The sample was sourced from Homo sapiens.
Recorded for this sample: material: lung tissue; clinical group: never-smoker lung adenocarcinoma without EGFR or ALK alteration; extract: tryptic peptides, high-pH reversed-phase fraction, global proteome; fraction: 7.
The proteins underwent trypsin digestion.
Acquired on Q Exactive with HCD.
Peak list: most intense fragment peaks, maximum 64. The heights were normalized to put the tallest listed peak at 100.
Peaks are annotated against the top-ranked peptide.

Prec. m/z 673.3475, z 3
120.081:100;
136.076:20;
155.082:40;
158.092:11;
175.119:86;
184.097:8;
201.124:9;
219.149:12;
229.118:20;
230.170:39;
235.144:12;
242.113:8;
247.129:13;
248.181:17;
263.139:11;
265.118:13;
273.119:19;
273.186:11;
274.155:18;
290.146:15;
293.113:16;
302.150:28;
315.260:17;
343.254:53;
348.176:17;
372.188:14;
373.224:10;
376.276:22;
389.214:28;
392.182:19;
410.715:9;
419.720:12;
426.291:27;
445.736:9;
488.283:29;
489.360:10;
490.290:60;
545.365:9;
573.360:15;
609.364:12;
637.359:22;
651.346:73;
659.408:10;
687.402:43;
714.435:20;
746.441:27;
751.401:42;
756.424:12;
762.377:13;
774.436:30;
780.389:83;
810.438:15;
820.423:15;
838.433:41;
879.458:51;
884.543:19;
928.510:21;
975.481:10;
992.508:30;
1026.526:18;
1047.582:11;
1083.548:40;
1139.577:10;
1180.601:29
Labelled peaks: 175.12 (y1 +R), 290.15 (y2 +D), 389.21 (y3 +V), 488.28 (y4 +V), 651.35 (y5 +Y), 780.39 (y6 +E), 879.46 (y7 +V), 1026.53 (y8 +F), 1083.55 (y9 +G), 1180.60 (y10 +P), 343.25 (b1 +(+229.16)-L), 490.29 (b2 +M(+15.99)), 637.36 (b3 +F), 751.40 (b4 +N), 838.43 (b5 +S), 992.51 (b7 +PG), 1139.58 (b8 +F), 158.09 (y1-NH3), 273.12 (y2-NH3), 372.19 (y3-NH3), 762.38 (y6-H2O), 426.29 (b2-CH4SO), 573.36 (b3-CH4SO), 687.40 (b4-CH4SO), 774.44 (b5-CH4SO), 820.42 (b5-H2O), 928.51 (b7-CH4SO), 975.48 (b7-NH3), 315.26 (a1), 609.36 (a3), 810.44 (a5), 155.08 (internal PG), 201.12 (internal VE-CO), 229.12 (internal VE), 235.14 (internal YV-CO), 242.11 (internal SPG), 263.14 (internal YV), 265.12 (internal EY-CO), 293.11 (internal EY), 302.15 (internal PGF), 392.18 (internal VEY), 120.08 (Imm-F), 136.08 (Imm-Y), 230.17 (intact tag)
First choice: (+229.16)-LM(+15.99)FNSPGFVEYVVDR (prob. 99%)
Formula: C90[13C]4H141N20[15N]O26S; Precursor mass error: +1.2 ppm; Matched intensity: 83%; Cleavages seen: 14 of 14; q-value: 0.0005; Protein: 26S proteasome non-ATPase regulatory subunit 5 (PSMD5, Q16401); Protein positions: 430-444; Species: Homo sapiens; Observed mass: 2017.021 Da; Stretches of unproven order: none